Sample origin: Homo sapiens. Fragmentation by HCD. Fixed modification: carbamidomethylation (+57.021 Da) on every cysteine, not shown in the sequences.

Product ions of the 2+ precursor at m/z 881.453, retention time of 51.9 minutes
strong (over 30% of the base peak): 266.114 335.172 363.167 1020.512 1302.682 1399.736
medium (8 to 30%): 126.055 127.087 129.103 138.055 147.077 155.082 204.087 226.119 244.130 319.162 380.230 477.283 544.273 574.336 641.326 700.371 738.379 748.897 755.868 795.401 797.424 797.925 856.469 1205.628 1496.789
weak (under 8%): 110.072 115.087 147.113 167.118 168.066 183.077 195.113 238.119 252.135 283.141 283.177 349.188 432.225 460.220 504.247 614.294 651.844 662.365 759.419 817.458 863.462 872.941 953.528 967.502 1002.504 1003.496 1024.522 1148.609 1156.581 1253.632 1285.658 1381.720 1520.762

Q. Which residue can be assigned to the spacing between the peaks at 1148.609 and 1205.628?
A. Measured gap 57.019 versus residue mass 57.021: a match to glycine (G).

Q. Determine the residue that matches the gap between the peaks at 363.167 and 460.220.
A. The spacing comes out at 97.053. That corresponds to proline (P), residue mass 97.053.

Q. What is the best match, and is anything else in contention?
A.
* (-17.03)-QGPPPPGKPQGPPPQGDK - 99%

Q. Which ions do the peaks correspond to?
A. 266.114 (b3), 1020.512 (y10), 335.172 (a4), 363.167 (b4), 1399.736 (y14), 1302.682 (y13), 244.130 (y2-H2O), 380.230 (int(PPGK)), 748.897 (y15++), 795.401 (y8), 641.326 (y6), 738.379 (y7), 700.371 (y14++), 797.925 (y16++ M+1), 477.283 (int(PPPGK)), 797.424 (y16++), 574.336 (int(PPPPGK)), 1205.628 (y12), 544.273 (y5), 319.162 (y3), 226.119 (int(PQ)), 129.103 (y1-H2O), 155.082 (int(GP)), 127.087 (int(GP-CO)), 1496.789 (y15), 460.220 (b5), 283.177 (int(PGK)), 195.113 (int(PP)), 1024.522 (b11), 147.113 (y1), 283.141 (int(PQG)), 432.225 (a5), 872.941 (precursor-NH3++), 167.118 (int(PP-CO)), 1148.609 (y11), 967.502 (b10), 614.294 (b7), 252.135 (int(GPP)), 504.247 (b11-NH3++), 1285.658 (y13-NH3), 349.188 (int(GPPP)), 238.119 (a3), 1002.504 (y10-H2O), 1381.720 (y14-H2O), 651.844 (y13++)